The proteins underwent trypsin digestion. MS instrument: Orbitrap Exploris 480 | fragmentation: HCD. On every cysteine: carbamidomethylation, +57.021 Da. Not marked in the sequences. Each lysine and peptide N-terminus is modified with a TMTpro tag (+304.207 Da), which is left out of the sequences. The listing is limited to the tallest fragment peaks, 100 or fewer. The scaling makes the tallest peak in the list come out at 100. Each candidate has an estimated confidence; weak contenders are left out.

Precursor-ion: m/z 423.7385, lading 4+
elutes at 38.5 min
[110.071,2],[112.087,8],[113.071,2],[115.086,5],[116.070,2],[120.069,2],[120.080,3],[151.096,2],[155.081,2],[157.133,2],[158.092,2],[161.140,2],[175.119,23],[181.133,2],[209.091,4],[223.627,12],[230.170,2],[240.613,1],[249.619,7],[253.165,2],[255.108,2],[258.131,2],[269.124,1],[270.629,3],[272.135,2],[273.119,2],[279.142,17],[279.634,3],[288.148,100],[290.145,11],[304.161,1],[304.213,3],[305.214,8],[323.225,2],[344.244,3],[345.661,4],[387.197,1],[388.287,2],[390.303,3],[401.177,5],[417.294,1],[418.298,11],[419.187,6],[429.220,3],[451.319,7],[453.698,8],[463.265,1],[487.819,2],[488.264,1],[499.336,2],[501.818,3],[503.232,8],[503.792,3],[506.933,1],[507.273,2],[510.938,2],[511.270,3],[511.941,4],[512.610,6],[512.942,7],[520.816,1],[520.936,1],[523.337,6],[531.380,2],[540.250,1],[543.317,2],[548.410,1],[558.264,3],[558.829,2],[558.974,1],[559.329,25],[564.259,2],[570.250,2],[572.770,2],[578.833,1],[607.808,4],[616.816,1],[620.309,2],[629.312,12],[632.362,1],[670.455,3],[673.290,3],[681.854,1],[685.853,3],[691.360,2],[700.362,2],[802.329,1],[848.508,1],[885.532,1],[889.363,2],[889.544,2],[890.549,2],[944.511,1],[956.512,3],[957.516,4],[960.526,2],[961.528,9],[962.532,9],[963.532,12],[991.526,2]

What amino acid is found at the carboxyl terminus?
R = arginine.

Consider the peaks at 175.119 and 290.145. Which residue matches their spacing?
Gap of 115.026 observed, consistent with residue mass 115.027 for aspartate (D).

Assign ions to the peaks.
112.087 is imm R-17, 158.092 is y1-17, 175.119 is y1, 223.627 is y3^2, 272.135 is y2-18, 273.119 is y2-17, 279.142 is y4-18^2, 279.634 is y4-17^2, 288.148 is y4^2, 290.145 is y2, 305.214 is tag ion, 344.244 is b3^2, 345.661 is y5^2, 390.303 is a1, 401.177 is y6-18^2, 418.298 is b1, 429.220 is y3-17, 453.698 is y7^2, 501.818 is b6^2, 503.232 is y8^2, 531.380 is b2, 558.264 is y4-17, 559.329 is b7^2, 572.770 is y9-17^2, 629.312 is y10-17^2, 670.455 is b3-17, 673.290 is y5-17, 802.329 is y6-17, 889.363 is y7-17

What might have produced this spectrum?
LLRVSEDERDR
Confidence: 0.99